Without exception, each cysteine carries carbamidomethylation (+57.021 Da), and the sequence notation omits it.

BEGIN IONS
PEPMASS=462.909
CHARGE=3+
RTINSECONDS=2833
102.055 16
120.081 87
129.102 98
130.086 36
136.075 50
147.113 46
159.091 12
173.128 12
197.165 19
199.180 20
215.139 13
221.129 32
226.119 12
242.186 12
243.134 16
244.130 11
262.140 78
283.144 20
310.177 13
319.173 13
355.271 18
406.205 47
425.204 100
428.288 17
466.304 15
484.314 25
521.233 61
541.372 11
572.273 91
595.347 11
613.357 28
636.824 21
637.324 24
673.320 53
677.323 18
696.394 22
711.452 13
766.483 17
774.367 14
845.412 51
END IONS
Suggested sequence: KLLEETTFYDK
Confidence: 99%
Modifications: none; Calculated monoisotopic mass: 1385.7078 Da; Intensity explained: 66%; Bond coverage: 9 of 10; Protein: Uncharacterized protein (KIW84_042323, A0A9D4XFB2); Residues: 225-235; Organism: Pisum sativum; Precursor neutral mass: 1385.705 Da
Fragment ions:
147.113,y1
262.140,y2
425.204,y3
572.273,y4
673.320,y5
774.367,y6
242.186,b2
355.271,b3
484.314,b4
613.357,b5
129.102,y1-18
130.086,y1-17
244.130,y2-18
466.304,b4-18
595.347,b5-18
696.394,b6-18
215.139,int LE-28
243.134,int LE
102.055,imm E
120.081,imm F
136.075,imm Y
Another precursor seems to contribute: ISLKVPAGVDSGSR (3+), giving y3 319.173, y4 406.205, y5 521.233, b5 541.372, y7 677.323, b8 766.483, y9 845.412

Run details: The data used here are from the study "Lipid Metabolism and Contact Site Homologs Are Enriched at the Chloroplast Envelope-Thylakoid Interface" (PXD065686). The sample material stems from Lathyrus oleraceus. Proteins were cut into peptides with trypsin. Instrument of acquisition: Orbitrap Eclipse.